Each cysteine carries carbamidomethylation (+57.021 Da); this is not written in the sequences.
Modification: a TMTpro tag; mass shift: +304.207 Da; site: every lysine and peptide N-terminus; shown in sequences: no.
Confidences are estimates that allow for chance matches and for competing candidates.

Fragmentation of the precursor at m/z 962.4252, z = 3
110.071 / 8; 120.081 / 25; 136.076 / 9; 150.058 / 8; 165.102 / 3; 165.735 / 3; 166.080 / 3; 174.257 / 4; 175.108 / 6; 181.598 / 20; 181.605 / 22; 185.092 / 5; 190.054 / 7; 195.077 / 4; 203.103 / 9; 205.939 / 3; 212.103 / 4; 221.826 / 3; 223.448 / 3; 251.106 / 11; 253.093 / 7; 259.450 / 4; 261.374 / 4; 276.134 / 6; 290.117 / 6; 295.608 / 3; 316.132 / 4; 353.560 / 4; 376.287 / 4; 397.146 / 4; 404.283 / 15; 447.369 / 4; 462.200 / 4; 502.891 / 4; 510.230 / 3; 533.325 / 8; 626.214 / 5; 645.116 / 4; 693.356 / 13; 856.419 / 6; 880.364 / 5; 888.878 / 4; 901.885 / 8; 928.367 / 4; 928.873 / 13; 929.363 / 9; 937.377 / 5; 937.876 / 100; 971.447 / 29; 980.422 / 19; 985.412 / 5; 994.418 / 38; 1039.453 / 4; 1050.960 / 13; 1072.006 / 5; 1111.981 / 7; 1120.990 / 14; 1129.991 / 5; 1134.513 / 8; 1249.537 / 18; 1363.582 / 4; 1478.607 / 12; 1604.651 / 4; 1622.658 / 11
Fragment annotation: imm. H (110.07), imm. F (120.08), imm. Y (136.08), y(1) (150.06), TT-28 internal (175.11), TT-18 internal (185.09), TT internal (203.10), y(2) (251.11), HD internal (253.09), FQ internal (276.13), a(1) (376.29), DGSH internal (397.15), b(1) (404.28), y(4)-18 (462.20), b(2) (533.33), b(3) (693.36), b(4) (856.42), b(12)^2+ (880.36), b(13)-18^2+ (928.87), b(13)-17^2+ (929.36), b(13)^2+ (937.88), b(5) (971.45), b(14)-18^2+ (985.41), b(14)^2+ (994.42), b(15)^2+ (1050.96), b(17)-18^2+ (1120.99), b(17)^2+ (1129.99), b(6) (1134.51), b(7) (1249.54), b(8) (1363.58), b(9) (1478.61), b(11)-18 (1604.65), b(11) (1622.66)
ID: VECYDYDNDGSHDLIGTFQTTM
Reliability: very high
Chemical formula: C117[13C]7H182N28[15N]2O45S2
Calculated monoisotopic mass: 2884.2492 Da
Bond coverage: 17 of 21
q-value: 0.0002
Protein: Copine-3 (Cpne3, Q8BT60)
Organism: Mus musculus
Observed mass: 2884.254 Da
Specificity: one end was not made by the enzyme

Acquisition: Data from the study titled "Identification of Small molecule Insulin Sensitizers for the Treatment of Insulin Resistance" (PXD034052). Origin (species): Mus musculus. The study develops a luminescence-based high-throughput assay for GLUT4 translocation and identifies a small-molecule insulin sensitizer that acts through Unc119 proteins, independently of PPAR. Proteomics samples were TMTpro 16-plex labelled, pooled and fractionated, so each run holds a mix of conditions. The peptides result from digestion with trypsin. Data were collected with HCD fragmentation on Orbitrap Eclipse.